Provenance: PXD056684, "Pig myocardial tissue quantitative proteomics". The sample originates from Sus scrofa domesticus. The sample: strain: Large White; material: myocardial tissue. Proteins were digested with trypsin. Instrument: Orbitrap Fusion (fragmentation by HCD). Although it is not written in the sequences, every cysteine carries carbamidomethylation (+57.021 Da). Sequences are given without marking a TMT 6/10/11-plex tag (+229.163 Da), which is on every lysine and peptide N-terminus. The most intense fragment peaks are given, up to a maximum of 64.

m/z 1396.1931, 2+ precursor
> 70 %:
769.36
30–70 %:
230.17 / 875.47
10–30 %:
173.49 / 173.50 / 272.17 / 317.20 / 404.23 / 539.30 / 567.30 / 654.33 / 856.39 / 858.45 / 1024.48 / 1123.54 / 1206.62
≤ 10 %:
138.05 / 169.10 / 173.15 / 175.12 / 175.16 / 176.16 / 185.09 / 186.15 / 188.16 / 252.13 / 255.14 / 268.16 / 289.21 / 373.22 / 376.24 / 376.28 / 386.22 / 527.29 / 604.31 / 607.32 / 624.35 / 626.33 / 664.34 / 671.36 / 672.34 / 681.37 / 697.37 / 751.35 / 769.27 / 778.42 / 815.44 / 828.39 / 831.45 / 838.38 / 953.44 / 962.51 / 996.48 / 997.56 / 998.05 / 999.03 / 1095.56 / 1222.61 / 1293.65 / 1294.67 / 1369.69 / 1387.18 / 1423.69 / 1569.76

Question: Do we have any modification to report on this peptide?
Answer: No reportable modification.

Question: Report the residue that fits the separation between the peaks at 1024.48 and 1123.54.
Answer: gap=99.06; residue=valine (V); residue mass=99.07

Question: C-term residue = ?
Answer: Arginine (R)

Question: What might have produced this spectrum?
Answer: SSYSDSPAVVAEYPFSPPGPPGTPR, very strong

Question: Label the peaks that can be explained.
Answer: 169.10 internal-PA | 175.12 y1 | 185.09 internal-SP | 230.17 intact tag | 252.13 internal-PPG | 255.14 y2-NH3 | 268.16 internal-PAV | 272.17 y2 | 289.21 a1 | 317.20 b1 | 373.22 y3 | 376.24 a2 | 386.22 b2-H2O | 404.23 b2 | 527.29 y5 | 539.30 a3 | 567.30 b3 | 607.32 y6-NH3 | 624.35 y6 | 626.33 a4 | 654.33 b4 | 664.34 y7-NH3 | 681.37 y7 | 751.35 b5-H2O | 769.36 b5 | 778.42 y8 | 828.39 a6 | 838.38 b6-H2O | 856.39 b6 | 858.45 y9-NH3 | 875.47 y9 | 953.44 b7 | 962.51 y10 | 996.48 a8 | 1024.48 b8 | 1095.56 a9 | 1123.54 b9 | 1206.62 y12 | 1222.61 b10 | 1293.65 b11 | 1369.69 y13 | 1387.18 p-H2O++ | 1569.76 y15

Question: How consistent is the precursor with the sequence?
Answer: Against the calculated m/z of 1396.1925, the error is +0.5 ppm.